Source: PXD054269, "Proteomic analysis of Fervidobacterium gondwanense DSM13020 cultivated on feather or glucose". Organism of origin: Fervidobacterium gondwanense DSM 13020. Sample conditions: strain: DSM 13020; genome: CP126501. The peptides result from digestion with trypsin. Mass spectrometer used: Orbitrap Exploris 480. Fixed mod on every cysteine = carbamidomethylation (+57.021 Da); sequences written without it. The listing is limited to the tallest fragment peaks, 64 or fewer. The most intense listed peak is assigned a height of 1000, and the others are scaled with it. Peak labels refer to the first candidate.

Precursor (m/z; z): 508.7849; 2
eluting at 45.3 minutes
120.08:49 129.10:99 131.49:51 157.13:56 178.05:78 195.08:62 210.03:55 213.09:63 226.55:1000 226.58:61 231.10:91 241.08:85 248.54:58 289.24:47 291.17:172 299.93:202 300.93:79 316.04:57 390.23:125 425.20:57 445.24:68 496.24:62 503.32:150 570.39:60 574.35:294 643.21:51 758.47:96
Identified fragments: 291.17 y3 +GSK; 390.23 y4 +V; 503.32 y5 +L; 574.35 y6 +A; 758.47 y8 +AL; 129.10 y1-H2O; 241.08 b2-H2O; 425.20 b4-H2O; 496.24 b5-H2O; 231.10 a2
Rank 1: EEALALVGSK
How sure: 99%
Close rivals: n/a
Formula: C44H77N11O16
Monoisotopic mass: 1015.5550 Da
Mass error: +0.3 ppm
Share of listed intensity explained: 37%
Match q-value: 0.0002
Protein: PmbA protein (SAMN02745226_00398, A0A1M7S0E7)
Location: 206-215
Measured neutral mass: 1015.555 Da
Order not shown by the fragments: A3-L4, G8-K10